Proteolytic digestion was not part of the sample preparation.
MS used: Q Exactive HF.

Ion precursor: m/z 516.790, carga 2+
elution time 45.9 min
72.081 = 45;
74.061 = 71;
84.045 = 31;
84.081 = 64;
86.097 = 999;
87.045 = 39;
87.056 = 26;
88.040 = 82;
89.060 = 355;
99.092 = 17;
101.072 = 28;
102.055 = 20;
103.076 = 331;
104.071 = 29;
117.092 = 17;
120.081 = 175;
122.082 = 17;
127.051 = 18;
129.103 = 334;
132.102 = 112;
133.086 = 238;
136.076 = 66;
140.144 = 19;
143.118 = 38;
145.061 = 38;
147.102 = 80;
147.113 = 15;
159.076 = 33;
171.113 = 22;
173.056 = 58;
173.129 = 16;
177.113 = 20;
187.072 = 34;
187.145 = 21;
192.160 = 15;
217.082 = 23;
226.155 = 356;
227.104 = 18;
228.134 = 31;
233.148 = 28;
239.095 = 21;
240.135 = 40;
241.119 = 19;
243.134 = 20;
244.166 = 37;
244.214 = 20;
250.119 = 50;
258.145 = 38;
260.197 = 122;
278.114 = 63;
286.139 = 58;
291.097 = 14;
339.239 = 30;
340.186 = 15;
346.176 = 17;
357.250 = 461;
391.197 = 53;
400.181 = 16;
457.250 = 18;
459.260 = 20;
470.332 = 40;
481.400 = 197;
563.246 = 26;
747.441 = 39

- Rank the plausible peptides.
  DGLNYIPKI
ID confidence: 0.99

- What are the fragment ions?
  [(132.102, "y1 +I"), (260.197, "y2 +K"), (357.250, "y3 +P"), (470.332, "y4 +I"), (747.441, "y6 +NY"), (173.056, "b2 +DG"), (286.139, "b3 +L"), (400.181, "b4 +N"), (563.246, "b5 +Y"), (339.239, "y3-H2O"), (88.040, "a1"), (145.061, "a2"), (258.145, "a3"), (391.197, "internal-LNY"), (84.081, "immonium K-NH3"), (86.097, "immonium L/I"), (87.056, "immonium N"), (136.076, "immonium Y")]

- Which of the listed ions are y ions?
  y1, y2, y3, y4 and y6.

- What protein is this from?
  General transcription factor II-I repeat domain-containing protein 2A (GTF2IRD2, Q86UP8), residues 818 to 826 (not unique: other genes encoding it, 1).